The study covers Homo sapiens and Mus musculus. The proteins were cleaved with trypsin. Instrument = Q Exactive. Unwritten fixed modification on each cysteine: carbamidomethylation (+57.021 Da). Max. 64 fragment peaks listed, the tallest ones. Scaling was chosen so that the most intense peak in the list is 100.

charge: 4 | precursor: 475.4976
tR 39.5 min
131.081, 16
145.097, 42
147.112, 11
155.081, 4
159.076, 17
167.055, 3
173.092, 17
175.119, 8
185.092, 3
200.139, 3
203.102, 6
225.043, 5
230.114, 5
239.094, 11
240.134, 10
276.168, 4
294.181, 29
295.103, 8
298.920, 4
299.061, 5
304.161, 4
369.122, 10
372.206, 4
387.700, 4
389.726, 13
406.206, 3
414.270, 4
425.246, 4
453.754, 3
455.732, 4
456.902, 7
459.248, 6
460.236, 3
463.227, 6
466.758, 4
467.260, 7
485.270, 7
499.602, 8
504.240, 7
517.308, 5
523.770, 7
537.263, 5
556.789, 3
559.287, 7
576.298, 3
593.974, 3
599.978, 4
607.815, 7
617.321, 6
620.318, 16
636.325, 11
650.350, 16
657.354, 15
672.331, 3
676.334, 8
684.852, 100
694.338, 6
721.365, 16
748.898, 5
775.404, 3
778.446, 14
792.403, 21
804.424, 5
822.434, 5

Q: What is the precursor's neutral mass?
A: 1897.961 Da; that is (m/z − 1.00728) times 4.

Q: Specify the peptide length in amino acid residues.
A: Its length is 19 residues.

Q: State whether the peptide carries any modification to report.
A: The answer is no.

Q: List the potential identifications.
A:
1) TATEKPGPAEAARQASASR (high)

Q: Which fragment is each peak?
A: {"131.081": "internal AS-CO", "145.097": "a2", "155.081": "b2-H2O", "159.076": "internal AS", "173.092": "b2", "175.119": "y1", "230.114": "internal ASA", "456.902": "y14(3+)", "459.248": "y9(2+)", "499.602": "y15(3+)", "523.770": "y10(2+)", "559.287": "y11(2+)", "576.298": "y17(3+)", "599.978": "y18(3+)", "607.815": "y12(2+)", "636.325": "y13(2+)", "676.334": "y14-NH3(2+)", "684.852": "y14(2+)", "748.898": "y15(2+)"}
Apparently also in the isolation window: TAKLQDFK (2+), giving y1 147.112, y2 294.181, b4 414.270, y4 537.263, y5 650.350, b6 657.354, y6 778.446, b7 804.424